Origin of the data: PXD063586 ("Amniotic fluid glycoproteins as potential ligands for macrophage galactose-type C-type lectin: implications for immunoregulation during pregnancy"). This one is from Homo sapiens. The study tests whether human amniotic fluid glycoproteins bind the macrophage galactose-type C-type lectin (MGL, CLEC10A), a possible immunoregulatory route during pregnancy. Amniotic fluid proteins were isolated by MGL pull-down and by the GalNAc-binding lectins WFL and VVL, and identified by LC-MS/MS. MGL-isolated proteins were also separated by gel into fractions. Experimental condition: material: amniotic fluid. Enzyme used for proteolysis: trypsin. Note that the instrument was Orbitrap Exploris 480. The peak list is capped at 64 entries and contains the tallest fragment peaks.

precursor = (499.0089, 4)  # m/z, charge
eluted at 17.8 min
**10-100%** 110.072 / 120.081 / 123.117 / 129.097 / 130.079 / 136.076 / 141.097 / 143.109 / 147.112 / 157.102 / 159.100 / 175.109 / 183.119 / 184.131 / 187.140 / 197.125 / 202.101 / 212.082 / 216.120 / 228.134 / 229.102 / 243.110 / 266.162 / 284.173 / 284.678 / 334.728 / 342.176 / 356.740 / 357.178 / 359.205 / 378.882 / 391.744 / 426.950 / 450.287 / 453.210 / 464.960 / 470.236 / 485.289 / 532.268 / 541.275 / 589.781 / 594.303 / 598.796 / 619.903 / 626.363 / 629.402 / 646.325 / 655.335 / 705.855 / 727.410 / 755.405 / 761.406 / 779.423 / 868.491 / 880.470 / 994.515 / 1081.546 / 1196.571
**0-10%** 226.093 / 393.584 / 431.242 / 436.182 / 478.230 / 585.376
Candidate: INNQLTLDSNTK[+57.0215]YFHK
P(correct): 0.90
Mods: carbamidomethylation on K12 | Precursor mass error: +0.0 ppm | Cleavages seen: 14 of 15 | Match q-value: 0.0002 | Organism: Homo sapiens
Peak labels:
147.112	y1
284.173	y2
431.242	y3
216.120	y3++
594.303	y4
779.423	y5
880.470	y6
994.515	y7
1081.546	y8
541.275	y8++
1196.571	y9
598.796	y9++
655.335	y10++
705.855	y11++
228.134	b2
342.176	b3
470.236	b4
266.162	y2-H2O
532.268	y8-H2O++
589.781	y9-H2O++
646.325	y10-H2O++
453.210	b4-NH3
243.110	NQ internal
110.072	imm(H)
120.081	imm(F)
136.076	imm(Y)